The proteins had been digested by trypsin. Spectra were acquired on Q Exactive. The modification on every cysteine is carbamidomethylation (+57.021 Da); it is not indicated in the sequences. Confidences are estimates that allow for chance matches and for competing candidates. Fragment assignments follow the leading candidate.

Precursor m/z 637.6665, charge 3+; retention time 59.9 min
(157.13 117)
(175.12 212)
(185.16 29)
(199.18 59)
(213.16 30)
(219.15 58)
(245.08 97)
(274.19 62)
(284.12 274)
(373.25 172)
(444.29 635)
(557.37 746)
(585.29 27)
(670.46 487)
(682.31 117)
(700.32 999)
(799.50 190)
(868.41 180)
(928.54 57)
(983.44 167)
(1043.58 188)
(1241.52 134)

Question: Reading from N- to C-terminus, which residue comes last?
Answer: R (arginine).

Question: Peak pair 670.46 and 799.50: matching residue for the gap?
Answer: They sit 129.04 apart, and that matches glutamate (E) (residue mass 129.04).

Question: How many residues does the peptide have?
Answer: The peptide has 17 residues.

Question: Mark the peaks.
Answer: 175.12 = y1, 245.08 = internal-DE, 274.19 = y2, 284.12 = internal-DPA, 373.25 = y3, 444.29 = y4, 557.37 = y5, 585.29 = b5, 670.46 = y6, 682.31 = b6-H2O, 700.32 = b6, 799.50 = y7, 868.41 = b8, 928.54 = y8, 983.44 = b9, 1043.58 = y9, 1241.52 = b11

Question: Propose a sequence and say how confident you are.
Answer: ERGELDPADEELLAVVR
Confidence: 99%

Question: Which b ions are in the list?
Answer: b5, b6, b8, b9 and b11.